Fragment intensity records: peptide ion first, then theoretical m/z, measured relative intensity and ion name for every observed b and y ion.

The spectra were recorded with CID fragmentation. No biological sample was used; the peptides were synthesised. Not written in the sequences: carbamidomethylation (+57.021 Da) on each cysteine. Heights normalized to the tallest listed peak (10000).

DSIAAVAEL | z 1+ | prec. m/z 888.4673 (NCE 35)
1) (387.19,100) b4
2) (431.25,300) y4
3) (458.22,1100) b5
4) (502.29,500) y5
5) (557.29,4700) b6
6) (573.32,500) y6
7) (628.33,4399) b7
8) (686.41,400) y7
9) (757.37,10000) b8

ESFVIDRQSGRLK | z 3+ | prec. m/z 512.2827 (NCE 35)
1) (217.08,200) b2
2) (280.68,200) y5++
3) (364.15,200) b3
4) (416.30,400) y3
5) (422.76,2300) y7++
6) (463.22,400) b4
7) (473.32,900) y4
8) (480.27,5801) y8++
9) (488.25,200) b8++
10) (531.76,100) b9++
11) (536.81,10000) y9++
12) (560.35,700) y5
13) (576.30,200) b5
14) (586.35,3101) y10++
15) (638.33,200) b11++
16) (659.88,3701) y11++
17) (688.41,300) y6
18) (691.33,200) b6
19) (694.87,700) b12++
20) (703.40,500) y12++

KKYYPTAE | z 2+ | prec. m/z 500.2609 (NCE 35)
1) (148.06,1200) y1
2) (219.10,2900) y2
3) (257.20,800) b2
4) (292.17,200) b4++
5) (320.15,500) y3
6) (391.22,600) b6++
7) (417.20,10000) y4
8) (420.26,1500) b3
9) (426.73,5498) b7++
10) (436.21,700) y7++
11) (580.26,2300) y5
12) (583.32,5298) b4
13) (680.38,800) b5
14) (743.32,600) y6
15) (781.42,3301) b6
16) (852.46,3601) b7
17) (871.42,1500) y7

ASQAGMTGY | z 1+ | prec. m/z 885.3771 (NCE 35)
1) (287.14,326) b3
2) (340.15,1196) y3
3) (358.17,544) b4
4) (415.19,978) b5
5) (471.19,1522) y4
6) (528.21,7607) y5
7) (546.23,7720) b6
8) (599.25,5220) y6
9) (647.28,10000) b7
10) (704.30,6738) b8
11) (727.31,3586) y7
12) (814.34,544) y8

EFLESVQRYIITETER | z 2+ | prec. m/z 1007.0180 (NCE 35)
1) (390.20,200) b3
2) (405.21,1100) y3
3) (495.26,300) b8++
4) (519.24,100) b4
5) (534.25,400) y4
6) (576.79,100) b9++
7) (590.82,200) y9++
8) (606.28,200) b5
9) (633.33,100) b10++
10) (635.30,1300) y5
11) (654.85,300) y10++
12) (689.87,100) b11++
13) (704.38,200) y11++
14) (705.35,200) b6
15) (740.40,200) b12++
16) (748.38,10000) y6
17) (804.92,200) b13++
18) (812.42,400) y13++
19) (833.40,500) b7
20) (855.44,200) b14++
21) (861.47,1600) y7
22) (868.96,500) y14++
23) (919.96,300) b15++
24) (942.50,8599) y15++
25) (989.51,3799) b8
26) (1024.53,2000) y8
27) (1152.57,700) b9
28) (1180.63,300) y9
29) (1265.65,1300) b10
30) (1308.69,100) y10
31) (1378.74,2100) b11
32) (1479.78,700) b12
33) (1608.83,2300) b13
34) (1709.87,400) b14
35) (1838.92,2700) b15

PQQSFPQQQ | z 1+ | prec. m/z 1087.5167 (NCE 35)
1) (354.18,2400) b3
2) (441.21,100) b4
3) (500.25,10000) y4
4) (588.28,1899) b5
5) (647.31,1801) y5
6) (685.33,200) b6
7) (734.35,500) y6
8) (813.39,900) b7
9) (862.41,800) y7
10) (941.45,3101) b8
11) (990.46,200) y8

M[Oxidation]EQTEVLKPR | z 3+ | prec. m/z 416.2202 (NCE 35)
1) (175.12,732) y1
2) (257.18,975) y4++
3) (272.17,2195) y2
4) (277.09,1464) b2
5) (306.71,5122) y5++
6) (371.23,1951) y6++
7) (400.27,2439) y3
8) (421.76,2927) y7++
9) (485.79,10000) y8++
10) (488.24,244) b8++
11) (506.19,488) b4
12) (513.35,2683) y4
13) (536.77,244) b9++
14) (550.31,4146) y9++
15) (612.42,975) y5
16) (635.23,732) b5
17) (734.30,244) b6

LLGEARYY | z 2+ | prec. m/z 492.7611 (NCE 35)
1) (182.08,700) y1
2) (227.18,2600) b2
3) (284.20,900) b3
4) (320.69,500) b6++
5) (345.14,500) y2
6) (379.68,200) y6++
7) (402.22,400) b7++
8) (413.24,700) b4
9) (436.22,500) y7++
10) (484.28,800) b5
11) (501.25,300) y3
12) (572.28,1300) y4
13) (640.38,400) b6
14) (701.33,300) y5
15) (758.35,10000) y6
16) (803.44,600) b7
17) (871.43,400) y7

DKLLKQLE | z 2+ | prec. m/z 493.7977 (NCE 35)
1) (148.06,700) y1
2) (244.13,2200) b2
3) (261.14,1300) y2
4) (357.21,2900) b3
5) (363.73,200) b6++
6) (372.24,500) y6++
7) (389.20,1200) y3
8) (420.27,3201) b7++
9) (436.28,7900) y7++
10) (470.30,5400) b4
11) (517.30,4900) y4
12) (598.39,1400) b5
13) (630.38,8198) y5
14) (726.45,2300) b6
15) (743.47,10000) y6
16) (839.53,2700) b7

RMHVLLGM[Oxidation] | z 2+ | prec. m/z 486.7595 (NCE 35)
1) (166.05,4688) y1
2) (223.07,5728) y2
3) (262.64,417) b4++
4) (288.15,833) b2
5) (319.18,1250) b5++
6) (336.16,4583) y3
7) (375.73,1771) b6++
8) (404.24,3230) b7++
9) (408.71,208) y7++
10) (425.21,2084) b3
11) (449.24,3125) y4
12) (524.28,4583) b4
13) (548.31,1146) y5
14) (637.36,8438) b5
15) (685.37,729) y6
16) (750.44,10000) b6
17) (807.47,3750) b7

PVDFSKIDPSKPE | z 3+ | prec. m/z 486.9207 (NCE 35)
1) (148.06,200) y1
2) (197.13,1100) b2
3) (245.11,1801) y2
4) (279.15,1000) y5++
5) (312.16,700) b3
6) (336.66,300) y6++
7) (337.68,100) b6++
8) (373.21,200) y3
9) (393.21,400) y7++
10) (394.22,800) b7++
11) (451.73,10000) b8++
12) (457.25,300) y8++
13) (459.22,1100) b4
14) (460.24,600) y4
15) (500.26,100) b9++
16) (500.77,700) y9++
17) (543.78,200) b10++
18) (546.26,500) b5
19) (557.29,7300) y5
20) (574.30,1400) y10++
21) (607.82,300) b11++
22) (631.82,6899) y11++
23) (656.35,600) b12++
24) (672.32,1700) y6
25) (674.35,1000) b6
26) (681.35,3501) y12++
27) (785.40,500) y7
28) (787.43,200) b7
29) (902.46,200) b8

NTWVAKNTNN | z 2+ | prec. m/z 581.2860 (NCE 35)
1) (216.10,1071) b2
2) (247.10,476) y2
3) (331.17,119) y6++
4) (348.15,238) y3
5) (402.18,3572) b3
6) (407.71,3928) b7++
7) (458.24,714) b8++
8) (462.19,1310) y4
9) (473.74,1548) y8++
10) (501.25,4167) b4
11) (515.26,4404) b9++
12) (524.26,833) y9++
13) (572.28,10000) b5
14) (590.29,2142) y5
15) (661.33,7739) y6
16) (700.38,833) b6
17) (760.39,7383) y7
18) (814.42,833) b7
19) (915.47,1428) b8
20) (946.47,3572) y8
21) (1029.51,1666) b9

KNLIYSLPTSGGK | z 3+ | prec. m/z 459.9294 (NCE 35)
1) (273.65,3899) y6++
2) (330.19,300) y7++
3) (348.19,200) y4
4) (360.21,400) b6++
5) (373.71,200) y8++
6) (416.75,3501) b7++
7) (449.24,300) y5
8) (469.31,300) b4
9) (515.80,100) b9++
10) (546.29,10000) y6
11) (632.38,400) b5
12) (659.37,200) y7
13) (719.41,1300) b6
14) (746.40,200) y8
15) (832.49,1500) b7

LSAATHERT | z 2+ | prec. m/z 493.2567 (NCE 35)
1) (201.12,600) b2
2) (271.64,200) y4++
3) (272.16,700) b3
4) (276.17,1100) y2
5) (322.16,1400) y5++
6) (343.20,600) b4
7) (355.68,600) b7++
8) (357.68,1700) y6++
9) (393.20,10000) y7++
10) (405.21,3301) y3
11) (433.73,7998) b8++
12) (436.71,8799) y8++
13) (444.25,1600) b5
14) (542.27,3601) y4
15) (581.30,1400) b6
16) (643.32,5698) y5
17) (710.35,1000) b7
18) (714.35,3301) y6
19) (785.39,2800) y7
20) (866.45,100) b8
21) (872.42,900) y8